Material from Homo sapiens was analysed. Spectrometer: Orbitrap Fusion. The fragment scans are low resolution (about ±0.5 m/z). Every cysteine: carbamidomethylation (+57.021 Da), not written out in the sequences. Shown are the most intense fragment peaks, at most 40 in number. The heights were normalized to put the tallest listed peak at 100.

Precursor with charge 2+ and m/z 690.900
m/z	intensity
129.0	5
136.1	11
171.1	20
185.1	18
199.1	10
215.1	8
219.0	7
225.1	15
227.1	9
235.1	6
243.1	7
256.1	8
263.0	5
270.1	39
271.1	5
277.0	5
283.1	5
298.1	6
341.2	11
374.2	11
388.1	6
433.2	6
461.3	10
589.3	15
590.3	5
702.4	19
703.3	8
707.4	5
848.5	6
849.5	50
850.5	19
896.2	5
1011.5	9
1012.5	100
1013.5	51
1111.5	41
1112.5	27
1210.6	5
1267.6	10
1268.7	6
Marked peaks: y1 (185.1), y2 (298.1), y3 (461.3), y4 (589.3), y5 (702.4), y6 (849.5), y7 (1012.5), y8 (1111.5), y9 (1210.6), y10 (1267.6), b2 (171.1), b3 (270.1), a4 (341.2), immonium Y (136.1), y4 13C (590.3), y5 13C (703.3), y6 13C (850.5), y7 13C (1013.5), y8 13C (1112.5), y10 13C (1268.7)
Candidate: LGVVYFLQYIR[Label:13C(6)15N(4)] (confident)
Formula: C62[13C]6H103N11[15N]4O15; Matched intensity: 77%; Bond coverage: 10 of 10; From protein: Protein sel-1 homolog 1 (SEL1L, Q9UBV2); Residues: 712-722; Protein's organism: Homo sapiens; Precursor neutral mass: 1379.785 Da; Residues the ladder does not order: none